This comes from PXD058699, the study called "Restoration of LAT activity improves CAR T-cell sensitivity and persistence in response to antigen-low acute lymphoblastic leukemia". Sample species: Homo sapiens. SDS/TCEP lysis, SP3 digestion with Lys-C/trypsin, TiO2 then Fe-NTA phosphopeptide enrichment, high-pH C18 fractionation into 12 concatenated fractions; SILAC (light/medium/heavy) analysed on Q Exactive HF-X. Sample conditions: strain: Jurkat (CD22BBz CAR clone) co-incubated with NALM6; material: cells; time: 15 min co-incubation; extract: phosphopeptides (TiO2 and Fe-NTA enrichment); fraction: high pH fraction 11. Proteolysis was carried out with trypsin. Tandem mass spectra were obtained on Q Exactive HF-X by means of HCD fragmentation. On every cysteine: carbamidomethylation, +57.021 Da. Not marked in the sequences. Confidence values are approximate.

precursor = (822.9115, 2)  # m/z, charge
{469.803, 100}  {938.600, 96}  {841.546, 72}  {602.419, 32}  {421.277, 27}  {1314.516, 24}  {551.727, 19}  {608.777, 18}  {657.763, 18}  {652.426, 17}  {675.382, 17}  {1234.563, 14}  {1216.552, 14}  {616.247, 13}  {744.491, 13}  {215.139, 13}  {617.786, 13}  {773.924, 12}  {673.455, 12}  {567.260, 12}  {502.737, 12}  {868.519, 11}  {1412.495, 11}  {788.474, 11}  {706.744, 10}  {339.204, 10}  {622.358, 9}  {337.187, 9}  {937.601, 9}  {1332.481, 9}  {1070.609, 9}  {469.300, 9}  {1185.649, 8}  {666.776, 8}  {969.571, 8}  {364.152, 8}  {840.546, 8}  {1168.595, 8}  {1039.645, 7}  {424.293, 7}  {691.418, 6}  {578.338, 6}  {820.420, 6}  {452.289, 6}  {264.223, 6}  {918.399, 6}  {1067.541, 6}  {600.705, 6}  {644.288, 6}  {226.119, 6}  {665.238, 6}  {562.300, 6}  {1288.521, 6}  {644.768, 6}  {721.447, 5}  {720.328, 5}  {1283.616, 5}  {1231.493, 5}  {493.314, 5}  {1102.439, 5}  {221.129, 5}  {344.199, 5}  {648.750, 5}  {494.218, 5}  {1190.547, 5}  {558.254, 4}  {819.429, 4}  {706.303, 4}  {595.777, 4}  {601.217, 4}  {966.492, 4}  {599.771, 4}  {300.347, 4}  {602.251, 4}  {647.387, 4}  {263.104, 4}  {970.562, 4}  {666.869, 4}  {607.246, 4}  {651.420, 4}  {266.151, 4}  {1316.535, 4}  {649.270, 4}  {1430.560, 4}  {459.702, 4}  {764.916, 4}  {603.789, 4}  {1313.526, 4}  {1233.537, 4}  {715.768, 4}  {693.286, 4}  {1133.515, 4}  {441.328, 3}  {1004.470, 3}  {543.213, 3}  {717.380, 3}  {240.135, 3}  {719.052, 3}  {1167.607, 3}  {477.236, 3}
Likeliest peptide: LTFDTTFS[+79.9663]PNTGK[+4.0251]K[+4.0251], high
Theoretical neutral mass: 1643.8048 Da | Mass error: +2.2 ppm | Intensity explained: 13% | Protein match: Non-selective voltage-gated ion channel VDAC2 (VDAC2, P45880) | Protein's organism: Homo sapiens | Neutral mass: 1643.808 Da | Residues whose order the peaks leave open: L1-T2, P9-N10, T11-K14
Peaks accounted for: 215.139 b2, 344.199 b3-H2O, 441.328 y4, 477.236 b4, 652.426 y6, 717.380 y13-H3PO4++, 721.447 y7-H3PO4, 773.924 prec-H3PO4++, 819.429 y7, 868.519 y8-H3PO4, 966.492 y8, 969.571 y9-H3PO4, 1067.541 y9, 1070.609 y10-H3PO4, 1168.595 y10, 1185.649 y11-H3PO4, 1283.616 y11, 1288.521 b11-NH3